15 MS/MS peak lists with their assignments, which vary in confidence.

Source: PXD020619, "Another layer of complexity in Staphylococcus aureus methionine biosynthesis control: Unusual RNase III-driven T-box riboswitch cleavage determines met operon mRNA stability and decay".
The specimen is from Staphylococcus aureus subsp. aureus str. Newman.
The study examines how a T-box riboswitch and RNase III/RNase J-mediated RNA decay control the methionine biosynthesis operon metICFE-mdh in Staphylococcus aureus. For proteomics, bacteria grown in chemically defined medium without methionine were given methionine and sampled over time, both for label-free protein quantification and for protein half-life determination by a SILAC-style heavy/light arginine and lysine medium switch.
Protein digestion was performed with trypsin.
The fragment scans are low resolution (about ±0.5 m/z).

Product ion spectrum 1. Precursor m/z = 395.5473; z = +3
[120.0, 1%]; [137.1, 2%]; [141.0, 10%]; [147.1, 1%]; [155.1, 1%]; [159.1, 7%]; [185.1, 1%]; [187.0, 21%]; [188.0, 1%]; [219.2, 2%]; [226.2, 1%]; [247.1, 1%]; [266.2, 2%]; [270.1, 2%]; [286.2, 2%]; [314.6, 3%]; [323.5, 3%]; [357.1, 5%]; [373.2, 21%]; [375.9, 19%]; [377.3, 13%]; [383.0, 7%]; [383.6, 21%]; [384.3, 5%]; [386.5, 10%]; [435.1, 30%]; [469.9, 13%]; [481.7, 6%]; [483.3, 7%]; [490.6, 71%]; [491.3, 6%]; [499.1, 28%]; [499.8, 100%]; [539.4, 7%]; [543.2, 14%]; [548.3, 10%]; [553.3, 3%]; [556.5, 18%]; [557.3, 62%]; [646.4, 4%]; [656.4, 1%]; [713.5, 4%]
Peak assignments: 187.0 (y3²⁺), 373.2 (y3), 543.2 (y9²⁺), 469.9 (y8²⁺), 386.5 (y7²⁺), 713.5 (b6), 656.4 (b5)
Candidates, best first:
1. VFR[Label:13C(6)15N(4)]NEGVSTR[Label:13C(6)15N(4)]: high, 99%

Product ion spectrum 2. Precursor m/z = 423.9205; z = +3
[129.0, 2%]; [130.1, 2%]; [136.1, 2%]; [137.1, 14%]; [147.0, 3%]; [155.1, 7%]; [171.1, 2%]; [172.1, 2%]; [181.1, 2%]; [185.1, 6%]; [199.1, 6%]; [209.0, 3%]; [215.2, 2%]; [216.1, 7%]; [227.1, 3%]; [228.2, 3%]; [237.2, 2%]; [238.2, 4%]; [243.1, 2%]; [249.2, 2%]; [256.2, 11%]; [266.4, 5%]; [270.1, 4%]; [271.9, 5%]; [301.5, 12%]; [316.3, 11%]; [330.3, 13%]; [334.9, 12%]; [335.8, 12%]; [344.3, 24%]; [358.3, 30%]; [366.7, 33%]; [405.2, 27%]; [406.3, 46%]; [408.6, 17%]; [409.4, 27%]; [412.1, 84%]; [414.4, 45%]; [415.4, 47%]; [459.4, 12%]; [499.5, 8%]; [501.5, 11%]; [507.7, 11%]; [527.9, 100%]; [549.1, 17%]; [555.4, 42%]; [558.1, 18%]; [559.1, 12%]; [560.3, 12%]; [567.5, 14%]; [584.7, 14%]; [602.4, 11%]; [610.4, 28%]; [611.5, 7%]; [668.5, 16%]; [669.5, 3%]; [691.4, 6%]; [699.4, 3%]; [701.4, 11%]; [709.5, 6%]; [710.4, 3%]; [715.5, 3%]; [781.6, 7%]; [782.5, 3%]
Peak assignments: 527.9 (y9²⁺), 555.4 (y5), 358.3 (b6²⁺), 668.5 (y6), 137.1 (y1-H2O), 459.4 (y8²⁺), 334.9 (y6²⁺), 256.2 (y2), 507.7 (b9²⁺), 602.4 (b5), 155.1 (y1), 216.1 (b2), 781.6 (y7), 199.1 (b2-NH3), 238.2 (y2-H2O), 669.5 (y6 iso1), 715.5 (b6), 782.5 (y7 iso1)
Candidates, best first:
1. TNHK[Label:13C(6)15N(2)]LIEAVTK[Label:13C(6)15N(2)]: high, 99%

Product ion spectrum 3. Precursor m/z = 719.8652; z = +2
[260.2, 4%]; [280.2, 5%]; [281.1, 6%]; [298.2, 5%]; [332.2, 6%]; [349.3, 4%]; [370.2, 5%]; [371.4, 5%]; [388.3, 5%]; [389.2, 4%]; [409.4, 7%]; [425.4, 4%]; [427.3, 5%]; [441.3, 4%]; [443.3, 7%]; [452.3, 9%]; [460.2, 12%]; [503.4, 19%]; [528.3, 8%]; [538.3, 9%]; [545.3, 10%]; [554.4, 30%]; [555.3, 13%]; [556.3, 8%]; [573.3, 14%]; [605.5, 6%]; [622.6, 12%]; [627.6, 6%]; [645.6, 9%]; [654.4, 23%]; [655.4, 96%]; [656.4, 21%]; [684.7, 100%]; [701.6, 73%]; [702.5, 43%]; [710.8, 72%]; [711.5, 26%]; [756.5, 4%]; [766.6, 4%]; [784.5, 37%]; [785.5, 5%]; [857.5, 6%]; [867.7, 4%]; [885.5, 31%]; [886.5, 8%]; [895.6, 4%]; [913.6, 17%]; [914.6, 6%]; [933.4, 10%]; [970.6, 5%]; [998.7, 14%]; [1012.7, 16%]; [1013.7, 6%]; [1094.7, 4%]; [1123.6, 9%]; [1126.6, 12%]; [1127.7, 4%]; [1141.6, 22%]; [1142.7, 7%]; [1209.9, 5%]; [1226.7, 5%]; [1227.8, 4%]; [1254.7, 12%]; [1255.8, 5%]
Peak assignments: 655.4 (b5), 710.8 (precursor-H2O²⁺), 784.5 (y6), 885.5 (b7), 554.4 (y4), 654.4 (y10²⁺), 1141.6 (y9), 656.4 (b5 iso1), 913.6 (y7), 1012.7 (y8), 998.7 (b8), 555.3 (y4 iso1), 1126.6 (b9), 1254.7 (b10), 645.6 (y10-H2O²⁺), 1123.6 (y9-H2O), 886.5 (b7 iso1), 409.4 (b3-H2O), 1142.7 (y9 iso1), 857.5 (a7), 281.1 (b2-NH3), 914.6 (y7 iso1), 1013.7 (y8 iso1), 1255.8 (b10 iso1), 427.3 (b3), 785.5 (y6 iso1), 970.6 (a8), 1226.7 (a10), 298.2 (b2), 280.2 (b2-H2O), 756.5 (b6), 895.6 (y7-H2O), 1127.7 (b9 iso1), 441.3 (y3), 766.6 (y6-H2O)
Candidates, best first:
1. MR[Label:13C(6)15N(4)]EVETELQQR[Label:13C(6)15N(4)]: high, 99%

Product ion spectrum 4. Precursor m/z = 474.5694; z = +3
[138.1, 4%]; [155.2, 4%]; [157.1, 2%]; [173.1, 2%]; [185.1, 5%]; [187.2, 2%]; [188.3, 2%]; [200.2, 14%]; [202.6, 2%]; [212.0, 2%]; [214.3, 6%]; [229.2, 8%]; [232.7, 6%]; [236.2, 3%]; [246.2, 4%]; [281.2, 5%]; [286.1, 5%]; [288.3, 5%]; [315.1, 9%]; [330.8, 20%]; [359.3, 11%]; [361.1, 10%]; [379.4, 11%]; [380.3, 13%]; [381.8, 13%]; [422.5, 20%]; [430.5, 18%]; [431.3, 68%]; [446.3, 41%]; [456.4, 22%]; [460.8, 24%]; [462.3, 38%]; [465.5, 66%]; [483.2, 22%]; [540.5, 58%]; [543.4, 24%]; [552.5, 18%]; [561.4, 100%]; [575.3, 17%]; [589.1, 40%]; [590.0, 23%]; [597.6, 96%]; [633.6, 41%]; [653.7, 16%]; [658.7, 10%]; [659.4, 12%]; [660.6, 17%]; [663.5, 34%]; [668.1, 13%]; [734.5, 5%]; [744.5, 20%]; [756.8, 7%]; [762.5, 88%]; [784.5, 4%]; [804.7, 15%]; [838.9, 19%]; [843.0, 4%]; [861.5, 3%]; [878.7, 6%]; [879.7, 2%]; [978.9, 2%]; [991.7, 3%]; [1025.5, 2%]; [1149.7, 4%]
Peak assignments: 561.4 (y5), 762.5 (b7), 431.3 (b8²⁺), 446.3 (y4), 663.5 (b6), 543.4 (y5-H2O), 744.5 (b7-H2O), 330.8 (y6²⁺), 422.5 (b8-H2O²⁺), 660.6 (y6), 380.3 (y7²⁺), 381.8 (b7²⁺), 185.1 (y1), 281.2 (y5²⁺), 288.3 (b3-H2O), 861.5 (b8)
Candidates, best first:
1. FTGEVEVVDGGFR[Label:13C(6)15N(4)]: medium, 80%

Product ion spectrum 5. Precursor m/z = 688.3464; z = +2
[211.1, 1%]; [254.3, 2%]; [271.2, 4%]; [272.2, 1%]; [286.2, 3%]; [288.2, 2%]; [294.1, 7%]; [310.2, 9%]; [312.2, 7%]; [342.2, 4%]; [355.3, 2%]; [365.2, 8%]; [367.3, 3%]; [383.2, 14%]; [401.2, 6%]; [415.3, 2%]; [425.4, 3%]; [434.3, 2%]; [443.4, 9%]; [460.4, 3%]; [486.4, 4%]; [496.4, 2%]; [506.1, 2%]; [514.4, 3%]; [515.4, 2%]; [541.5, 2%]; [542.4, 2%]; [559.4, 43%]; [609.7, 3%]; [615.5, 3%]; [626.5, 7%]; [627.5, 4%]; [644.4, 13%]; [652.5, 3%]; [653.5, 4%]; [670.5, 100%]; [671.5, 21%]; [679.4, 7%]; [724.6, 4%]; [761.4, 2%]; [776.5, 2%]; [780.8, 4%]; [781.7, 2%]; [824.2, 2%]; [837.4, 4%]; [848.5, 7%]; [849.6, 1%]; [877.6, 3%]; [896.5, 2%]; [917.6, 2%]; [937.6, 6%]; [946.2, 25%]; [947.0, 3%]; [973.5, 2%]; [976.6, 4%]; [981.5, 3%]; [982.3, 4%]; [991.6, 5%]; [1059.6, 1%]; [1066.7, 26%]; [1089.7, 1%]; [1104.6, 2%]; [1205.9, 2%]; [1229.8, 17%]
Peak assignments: 670.5 (b7-NH3), 1066.7 (b10), 671.5 (b7-NH3 iso1), 1229.8 (b11), 310.2 (y2), 937.6 (b9), 991.6 (y8), 877.6 (y7), 367.3 (b4-H2O), 496.4 (y8²⁺), 776.5 (y6), 254.3 (b3-H2O), 973.5 (y8-H2O)
Candidates, best first:
1. GITINTSHIEYQ: high, 99%

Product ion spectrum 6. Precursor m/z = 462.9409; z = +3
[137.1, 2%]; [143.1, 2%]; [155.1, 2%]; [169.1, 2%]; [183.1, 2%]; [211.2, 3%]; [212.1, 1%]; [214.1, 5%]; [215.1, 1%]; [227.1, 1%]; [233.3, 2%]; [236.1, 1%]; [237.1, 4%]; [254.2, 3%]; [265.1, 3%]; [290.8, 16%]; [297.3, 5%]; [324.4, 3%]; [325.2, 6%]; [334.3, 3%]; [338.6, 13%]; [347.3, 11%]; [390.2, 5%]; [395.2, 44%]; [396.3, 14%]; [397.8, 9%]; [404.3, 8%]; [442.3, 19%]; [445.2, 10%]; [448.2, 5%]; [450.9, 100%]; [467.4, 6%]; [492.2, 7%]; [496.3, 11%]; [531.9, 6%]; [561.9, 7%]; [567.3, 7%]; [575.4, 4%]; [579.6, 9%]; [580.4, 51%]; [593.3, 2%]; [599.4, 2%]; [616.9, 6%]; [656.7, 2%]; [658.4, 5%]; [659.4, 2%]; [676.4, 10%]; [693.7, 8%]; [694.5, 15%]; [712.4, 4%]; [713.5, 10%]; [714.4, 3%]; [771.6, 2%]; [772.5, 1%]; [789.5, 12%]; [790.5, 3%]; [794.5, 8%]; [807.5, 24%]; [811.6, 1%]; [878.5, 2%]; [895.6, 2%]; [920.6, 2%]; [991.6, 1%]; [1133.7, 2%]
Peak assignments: 580.4 (y6), 395.2 (b7-H2O²⁺), 807.5 (b7), 290.8 (y6²⁺), 694.5 (b6), 396.3 (y4), 789.5 (b7-H2O), 347.3 (y7²⁺), 676.4 (b6-H2O), 397.8 (y8²⁺), 693.7 (y7), 404.3 (b7²⁺), 794.5 (y8), 567.3 (b11²⁺), 561.9 (y11²⁺), 492.2 (b4), 616.9 (b12²⁺), 531.9 (b10²⁺), 325.2 (y3), 467.4 (y5), 448.2 (y9²⁺), 575.4 (b5-H2O), 265.1 (b2), 254.2 (y2), 790.5 (b7-H2O iso1), 155.1 (y1), 920.6 (b8), 1133.7 (b11), 593.3 (b5), 895.6 (y9), 991.6 (b9)
Candidates, best first:
1. TYNITTLLAAAVK[Label:13C(6)15N(2)]: high, 99%

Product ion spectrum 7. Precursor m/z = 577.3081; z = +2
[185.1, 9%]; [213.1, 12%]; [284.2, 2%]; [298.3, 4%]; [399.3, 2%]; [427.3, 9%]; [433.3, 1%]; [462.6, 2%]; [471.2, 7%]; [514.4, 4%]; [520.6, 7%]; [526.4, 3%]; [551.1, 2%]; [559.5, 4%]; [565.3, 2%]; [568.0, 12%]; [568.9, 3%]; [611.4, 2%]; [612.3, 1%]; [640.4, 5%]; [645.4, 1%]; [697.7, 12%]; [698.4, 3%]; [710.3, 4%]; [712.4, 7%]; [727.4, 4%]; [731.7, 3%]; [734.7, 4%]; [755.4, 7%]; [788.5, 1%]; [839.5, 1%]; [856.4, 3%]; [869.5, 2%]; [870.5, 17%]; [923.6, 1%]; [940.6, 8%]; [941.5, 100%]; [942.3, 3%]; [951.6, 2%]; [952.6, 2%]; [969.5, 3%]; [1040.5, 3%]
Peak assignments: 941.5 (y8), 870.5 (y7), 568.0 (precursor-H2O²⁺), 213.1 (b2), 427.3 (y3), 185.1 (y1), 471.2 (y8²⁺), 755.4 (y6), 640.4 (y5), 298.3 (y2), 727.4 (b7), 514.4 (b5), 526.4 (y4), 969.5 (b9), 942.3 (y8 iso1), 1040.5 (y9), 856.4 (b8), 611.4 (b6-NH3), 284.2 (b3), 951.6 (b9-H2O), 399.3 (b4), 612.3 (b6-NH3 iso1)
Candidates, best first:
1. LVADDNVEIR[Label:13C(6)15N(4)]: high, 99%

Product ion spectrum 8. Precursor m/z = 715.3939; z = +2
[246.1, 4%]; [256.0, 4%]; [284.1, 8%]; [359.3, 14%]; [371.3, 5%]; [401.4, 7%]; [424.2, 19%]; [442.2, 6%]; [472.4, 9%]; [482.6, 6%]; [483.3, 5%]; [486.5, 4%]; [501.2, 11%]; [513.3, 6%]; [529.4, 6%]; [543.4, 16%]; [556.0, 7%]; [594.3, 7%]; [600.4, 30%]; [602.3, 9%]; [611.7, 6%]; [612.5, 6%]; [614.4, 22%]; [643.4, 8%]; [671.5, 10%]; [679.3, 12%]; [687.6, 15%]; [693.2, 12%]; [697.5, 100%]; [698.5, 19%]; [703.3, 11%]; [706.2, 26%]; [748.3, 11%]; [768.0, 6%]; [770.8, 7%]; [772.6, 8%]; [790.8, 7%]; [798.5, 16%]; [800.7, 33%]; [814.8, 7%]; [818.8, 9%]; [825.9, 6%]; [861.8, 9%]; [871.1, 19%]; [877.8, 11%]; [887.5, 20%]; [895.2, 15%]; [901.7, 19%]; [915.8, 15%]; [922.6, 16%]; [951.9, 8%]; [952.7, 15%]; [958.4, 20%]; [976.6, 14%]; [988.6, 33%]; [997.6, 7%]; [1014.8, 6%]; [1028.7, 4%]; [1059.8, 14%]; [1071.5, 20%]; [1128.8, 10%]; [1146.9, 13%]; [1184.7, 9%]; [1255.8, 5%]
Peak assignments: 800.7 (y7), 988.6 (y9), 614.4 (y6), 887.5 (b9), 958.4 (b10), 1071.5 (b11), 424.2 (b5-H2O), 901.7 (y8), 543.4 (y5), 798.5 (b8-H2O), 359.3 (y3), 472.4 (y4), 1184.7 (b12), 284.1 (b3), 612.5 (b7-H2O), 529.4 (b6), 442.2 (b5), 1255.8 (b13), 371.3 (b4), 246.1 (y2)
Candidates, best first:
1. [Delta:H(2)C(2)]-TGVSASTWAAIIAR: fairly high, 85%

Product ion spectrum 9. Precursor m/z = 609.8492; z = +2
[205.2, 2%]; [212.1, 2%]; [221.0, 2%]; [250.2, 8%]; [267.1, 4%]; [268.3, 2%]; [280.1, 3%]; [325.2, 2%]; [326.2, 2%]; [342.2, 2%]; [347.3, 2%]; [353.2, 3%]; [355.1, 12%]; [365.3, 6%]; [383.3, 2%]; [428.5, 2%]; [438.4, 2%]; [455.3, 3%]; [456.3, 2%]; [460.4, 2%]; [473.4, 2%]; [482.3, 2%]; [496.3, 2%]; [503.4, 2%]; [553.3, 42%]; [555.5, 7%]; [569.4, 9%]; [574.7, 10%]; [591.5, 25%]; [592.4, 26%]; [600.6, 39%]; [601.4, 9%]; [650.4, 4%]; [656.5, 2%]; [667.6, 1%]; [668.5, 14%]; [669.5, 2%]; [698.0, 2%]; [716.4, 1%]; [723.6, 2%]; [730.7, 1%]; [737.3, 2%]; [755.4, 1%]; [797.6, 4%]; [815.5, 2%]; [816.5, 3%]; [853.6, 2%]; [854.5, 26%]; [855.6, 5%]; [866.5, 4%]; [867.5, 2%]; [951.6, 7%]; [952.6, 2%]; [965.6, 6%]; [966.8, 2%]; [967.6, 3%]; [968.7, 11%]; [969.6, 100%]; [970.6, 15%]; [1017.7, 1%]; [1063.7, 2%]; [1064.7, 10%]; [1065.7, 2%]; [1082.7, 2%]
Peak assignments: 969.6 (y9), 553.3 (y10²⁺), 600.6 (precursor-H2O²⁺), 854.5 (y8), 970.6 (y9 iso1), 668.5 (y6), 1064.7 (b10), 569.4 (y5), 250.2 (b2), 951.6 (y9-H2O), 965.6 (b9), 365.3 (b3), 855.6 (y8 iso1), 797.6 (y7), 866.5 (b8), 353.2 (y3), 482.3 (y4), 669.5 (y6 iso1), 1065.7 (b10 iso1), 867.5 (b8 iso1)
Candidates, best first:
1. LK[Label:13C(6)15N(2)]DGEVSEVVK[Label:13C(6)15N(2)]: high, 99%

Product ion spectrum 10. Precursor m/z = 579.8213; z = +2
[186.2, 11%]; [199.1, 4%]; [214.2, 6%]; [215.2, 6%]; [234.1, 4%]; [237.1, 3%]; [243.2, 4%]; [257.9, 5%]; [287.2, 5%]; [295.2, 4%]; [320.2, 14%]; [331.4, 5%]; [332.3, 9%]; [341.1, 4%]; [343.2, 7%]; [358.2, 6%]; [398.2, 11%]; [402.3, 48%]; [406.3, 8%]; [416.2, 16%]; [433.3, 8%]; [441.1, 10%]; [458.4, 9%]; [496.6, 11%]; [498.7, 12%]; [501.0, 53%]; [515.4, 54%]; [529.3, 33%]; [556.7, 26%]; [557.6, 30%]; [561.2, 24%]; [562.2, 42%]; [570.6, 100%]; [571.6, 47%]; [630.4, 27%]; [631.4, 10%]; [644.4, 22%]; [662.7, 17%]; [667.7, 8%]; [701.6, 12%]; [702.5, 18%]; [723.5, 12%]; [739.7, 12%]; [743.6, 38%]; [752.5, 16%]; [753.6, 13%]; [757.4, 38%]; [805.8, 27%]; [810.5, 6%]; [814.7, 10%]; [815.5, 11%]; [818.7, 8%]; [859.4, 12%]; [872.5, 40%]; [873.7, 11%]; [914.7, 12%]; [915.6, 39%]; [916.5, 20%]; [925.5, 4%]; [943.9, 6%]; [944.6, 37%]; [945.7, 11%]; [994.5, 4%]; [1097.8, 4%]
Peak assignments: 570.6 (precursor-H2O²⁺), 515.4 (y5), 501.0 (y9²⁺), 402.3 (y4), 872.5 (y8), 743.6 (y7), 757.4 (b7), 529.3 (b5 or y10²⁺), 630.4 (y6), 644.4 (b6), 416.2 (b4), 398.2 (b4-H2O), 873.7 (y8 iso1), 631.4 (y6 iso1), 925.5 (b9), 234.1 (y2), 994.5 (b10-H2O)
Candidates, best first:
1. TGKEIDIPASK: high, 99%

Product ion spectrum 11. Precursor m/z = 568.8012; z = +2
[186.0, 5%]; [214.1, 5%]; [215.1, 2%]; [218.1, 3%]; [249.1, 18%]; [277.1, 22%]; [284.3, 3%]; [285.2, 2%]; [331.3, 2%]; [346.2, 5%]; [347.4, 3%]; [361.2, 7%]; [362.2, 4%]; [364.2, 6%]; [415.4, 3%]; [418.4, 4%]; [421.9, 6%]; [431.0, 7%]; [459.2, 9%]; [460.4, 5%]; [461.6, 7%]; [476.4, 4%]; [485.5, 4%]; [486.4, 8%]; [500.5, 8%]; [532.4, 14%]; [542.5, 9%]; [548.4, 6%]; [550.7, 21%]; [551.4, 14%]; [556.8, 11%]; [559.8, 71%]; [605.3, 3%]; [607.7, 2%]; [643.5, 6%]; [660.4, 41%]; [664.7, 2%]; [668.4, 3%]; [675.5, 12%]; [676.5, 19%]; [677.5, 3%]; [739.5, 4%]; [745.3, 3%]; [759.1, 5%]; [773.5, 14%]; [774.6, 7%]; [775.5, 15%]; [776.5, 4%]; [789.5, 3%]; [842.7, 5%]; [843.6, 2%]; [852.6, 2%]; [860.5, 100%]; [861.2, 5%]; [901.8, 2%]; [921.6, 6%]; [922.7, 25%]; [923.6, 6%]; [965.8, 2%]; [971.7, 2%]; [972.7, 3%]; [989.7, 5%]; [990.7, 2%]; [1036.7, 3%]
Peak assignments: 860.5 (y8), 559.8 (precursor-H2O²⁺), 660.4 (y6), 277.1 (b2), 249.1 (a2), 773.5 (y7), 532.4 (y5), 459.2 (b4-H2O), 774.6 (y7 iso1), 364.2 (b3), 989.7 (y9), 346.2 (b3-H2O), 418.4 (y4), 218.1 (y2), 605.3 (b5), 331.3 (y3)
Candidates, best first:
1. FESIQNSLAK: high, 99%

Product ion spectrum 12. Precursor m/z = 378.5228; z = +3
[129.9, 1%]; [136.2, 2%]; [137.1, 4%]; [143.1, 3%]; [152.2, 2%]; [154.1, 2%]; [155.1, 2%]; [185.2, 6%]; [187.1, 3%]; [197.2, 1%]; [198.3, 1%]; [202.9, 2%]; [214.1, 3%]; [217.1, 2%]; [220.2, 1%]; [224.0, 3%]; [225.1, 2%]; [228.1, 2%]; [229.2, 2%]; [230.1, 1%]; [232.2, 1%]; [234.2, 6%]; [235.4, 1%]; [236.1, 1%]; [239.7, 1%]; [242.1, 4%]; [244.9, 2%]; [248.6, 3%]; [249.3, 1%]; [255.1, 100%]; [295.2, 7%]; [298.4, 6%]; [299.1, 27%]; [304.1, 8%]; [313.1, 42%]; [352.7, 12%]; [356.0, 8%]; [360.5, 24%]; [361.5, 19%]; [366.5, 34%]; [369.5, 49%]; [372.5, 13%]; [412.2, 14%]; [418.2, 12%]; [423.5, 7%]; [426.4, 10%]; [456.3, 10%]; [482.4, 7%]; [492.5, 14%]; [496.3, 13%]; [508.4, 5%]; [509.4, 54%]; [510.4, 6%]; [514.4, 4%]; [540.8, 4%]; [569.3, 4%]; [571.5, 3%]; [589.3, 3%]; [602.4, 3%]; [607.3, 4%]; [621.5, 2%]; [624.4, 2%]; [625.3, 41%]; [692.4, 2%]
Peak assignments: 255.1 (y4²⁺), 509.4 (y4), 313.1 (b5²⁺), 625.3 (b5), 299.1 (y2), 412.2 (y3), 496.3 (b4), 418.2 (b7²⁺), 352.7 (b6-H2O²⁺), 510.4 (y4 iso1), 234.2 (b2-H2O), 185.2 (y1), 248.6 (b4²⁺)
Candidates, best first:
1. DK[Label:13C(6)15N(2)]EDEPLNR[Label:13C(6)15N(4)]: high, 98%

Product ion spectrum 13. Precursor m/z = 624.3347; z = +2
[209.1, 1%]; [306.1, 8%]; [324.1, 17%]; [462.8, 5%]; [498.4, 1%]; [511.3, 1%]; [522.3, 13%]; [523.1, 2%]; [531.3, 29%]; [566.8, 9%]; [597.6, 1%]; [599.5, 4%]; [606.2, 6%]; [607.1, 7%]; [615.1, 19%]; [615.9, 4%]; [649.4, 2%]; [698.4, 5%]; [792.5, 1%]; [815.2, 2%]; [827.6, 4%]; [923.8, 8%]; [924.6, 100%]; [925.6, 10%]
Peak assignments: 924.6 (y8), 531.3 (y9²⁺), 615.1 (precursor-H2O²⁺), 324.1 (b3), 522.3 (a5 or y9-H2O²⁺), 925.6 (y8 iso1), 566.8 (y10²⁺), 306.1 (b3-H2O), 698.4 (y6), 462.8 (y8²⁺), 827.6 (y7), 599.5 (y5), 649.4 (b6), 498.4 (y4)
Candidates, best first:
1. DAHPEVTLTVR[Label:13C(6)15N(4)]: high, 99%

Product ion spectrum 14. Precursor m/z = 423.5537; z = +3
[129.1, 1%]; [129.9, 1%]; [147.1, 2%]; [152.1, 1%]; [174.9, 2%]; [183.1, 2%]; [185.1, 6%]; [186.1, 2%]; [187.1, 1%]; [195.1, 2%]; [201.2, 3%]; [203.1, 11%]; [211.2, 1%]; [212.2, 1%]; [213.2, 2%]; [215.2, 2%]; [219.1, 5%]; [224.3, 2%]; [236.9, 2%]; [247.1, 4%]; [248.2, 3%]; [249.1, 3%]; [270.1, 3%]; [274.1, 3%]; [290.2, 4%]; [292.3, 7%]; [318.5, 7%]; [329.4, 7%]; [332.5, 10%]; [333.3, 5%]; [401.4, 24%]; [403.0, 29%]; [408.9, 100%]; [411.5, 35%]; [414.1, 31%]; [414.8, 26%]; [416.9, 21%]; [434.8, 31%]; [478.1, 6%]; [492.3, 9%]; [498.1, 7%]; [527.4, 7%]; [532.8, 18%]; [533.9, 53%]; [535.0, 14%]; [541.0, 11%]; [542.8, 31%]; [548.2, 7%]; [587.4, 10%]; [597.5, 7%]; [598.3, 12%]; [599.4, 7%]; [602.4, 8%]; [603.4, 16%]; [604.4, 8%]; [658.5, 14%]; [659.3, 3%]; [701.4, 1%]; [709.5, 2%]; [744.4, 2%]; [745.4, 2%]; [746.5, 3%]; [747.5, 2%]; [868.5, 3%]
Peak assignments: no assignments
Candidates, best first: no confident match

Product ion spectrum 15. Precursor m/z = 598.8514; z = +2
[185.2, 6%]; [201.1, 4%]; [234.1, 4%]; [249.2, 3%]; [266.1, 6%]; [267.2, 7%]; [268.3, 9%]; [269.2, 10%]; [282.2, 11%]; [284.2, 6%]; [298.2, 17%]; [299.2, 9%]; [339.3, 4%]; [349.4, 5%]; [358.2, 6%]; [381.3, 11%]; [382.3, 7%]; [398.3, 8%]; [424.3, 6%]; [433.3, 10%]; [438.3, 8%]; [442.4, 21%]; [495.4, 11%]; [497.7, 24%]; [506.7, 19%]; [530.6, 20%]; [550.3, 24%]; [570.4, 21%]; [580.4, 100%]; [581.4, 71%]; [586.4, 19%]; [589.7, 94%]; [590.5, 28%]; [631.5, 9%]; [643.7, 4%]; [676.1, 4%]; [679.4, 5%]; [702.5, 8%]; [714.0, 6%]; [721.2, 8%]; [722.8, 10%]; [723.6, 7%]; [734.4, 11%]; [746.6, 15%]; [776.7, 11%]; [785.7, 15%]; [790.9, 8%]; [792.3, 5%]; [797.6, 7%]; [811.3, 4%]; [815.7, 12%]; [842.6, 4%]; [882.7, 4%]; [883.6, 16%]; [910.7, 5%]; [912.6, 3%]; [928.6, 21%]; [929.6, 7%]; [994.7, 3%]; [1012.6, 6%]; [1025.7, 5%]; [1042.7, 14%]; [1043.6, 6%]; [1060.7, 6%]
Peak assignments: 589.7 (precursor-H2O²⁺), 928.6 (b8), 442.4 (y7²⁺), 883.6 (y7), 746.6 (y6), 1042.7 (b9), 815.7 (b7), 495.4 (y4), 269.2 (y2), 433.3 (b4-H2O), 631.5 (y5), 702.5 (b6), 929.6 (b8 iso1), 797.6 (b7-H2O), 185.2 (b2), 1012.6 (y8), 1043.6 (b9 iso1), 1025.7 (b9-NH3), 910.7 (b8-H2O), 994.7 (y8-H2O)
Candidates, best first:
1. LAEHDK[Label:13C(6)15N(2)]LINK[Label:13C(6)15N(2)]: high, 99%